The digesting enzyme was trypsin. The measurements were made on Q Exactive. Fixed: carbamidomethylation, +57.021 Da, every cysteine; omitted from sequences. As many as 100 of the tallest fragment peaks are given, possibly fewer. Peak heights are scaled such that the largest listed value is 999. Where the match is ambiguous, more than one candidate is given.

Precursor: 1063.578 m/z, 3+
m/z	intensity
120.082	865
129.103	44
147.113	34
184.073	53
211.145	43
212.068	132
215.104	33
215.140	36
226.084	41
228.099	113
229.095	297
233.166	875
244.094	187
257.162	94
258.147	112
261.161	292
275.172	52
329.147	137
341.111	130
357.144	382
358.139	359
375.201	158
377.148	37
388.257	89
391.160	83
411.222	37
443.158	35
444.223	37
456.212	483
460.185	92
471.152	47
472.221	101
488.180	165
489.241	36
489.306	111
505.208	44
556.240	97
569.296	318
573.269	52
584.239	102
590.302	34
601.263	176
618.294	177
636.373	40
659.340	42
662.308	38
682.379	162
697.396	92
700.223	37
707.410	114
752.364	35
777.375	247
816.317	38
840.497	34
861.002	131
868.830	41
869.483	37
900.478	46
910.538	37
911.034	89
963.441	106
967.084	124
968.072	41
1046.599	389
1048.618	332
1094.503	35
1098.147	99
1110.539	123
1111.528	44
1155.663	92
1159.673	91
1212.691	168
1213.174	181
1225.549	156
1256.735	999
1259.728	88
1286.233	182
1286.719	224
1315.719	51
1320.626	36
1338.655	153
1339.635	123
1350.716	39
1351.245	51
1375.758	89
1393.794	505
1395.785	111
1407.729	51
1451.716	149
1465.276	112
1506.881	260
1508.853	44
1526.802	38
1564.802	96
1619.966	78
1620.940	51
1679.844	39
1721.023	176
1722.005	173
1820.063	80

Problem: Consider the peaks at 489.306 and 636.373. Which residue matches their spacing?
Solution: The gap equals 147.067 and corresponds to phenylalanine (F), which has a residue mass of 147.068.

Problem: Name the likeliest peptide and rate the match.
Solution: FINNEFNDVYLVTILHPIPLEAFTLQK
Conf.: high, 99%

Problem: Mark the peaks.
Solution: F immonium = 120.082 | y1-H2O+ = 129.103 | y1+ = 147.113 | PI internal = 211.145 | DV internal = 215.104 | TI internal = 215.140 | NE-H2O internal = 226.084 | NN internal = 229.095 | a2+ = 233.166 | NE internal = 244.094 | y2-H2O+ = 257.162 | y2-NH3+ = 258.147 | b2+ = 261.161 | y2+ = 275.172 | NDV internal = 329.147 | NNE internal = 358.139 | b3+ = 375.201 | FND internal = 377.148 | y3+ = 388.257 | NEF internal = 391.160 | b4-NH3+ = 472.221 | b4+ = 489.241 | y4+ = 489.306 | NNEF internal = 505.208 | b5-NH3+ = 601.263 | b5+ = 618.294 | y5+ = 636.373 | PLEAFT internal = 659.340 | y12++ = 697.396 | y6+ = 707.410 | y15++ = 861.002 | y16++ = 910.538 | y17++ = 967.084 | y9+ = 1046.599 | y18++ = 1048.618 | y19++ = 1098.147 | y20++ = 1155.663 | y10+ = 1159.673 | y21++ = 1212.691 | y11+ = 1256.735 | y22++ = 1286.233 | b23++ = 1350.716 | y12-H2O+ = 1375.758 | y12+ = 1393.794 | y13+ = 1506.881 | y14+ = 1619.966 | y15+ = 1721.023 | y16+ = 1820.063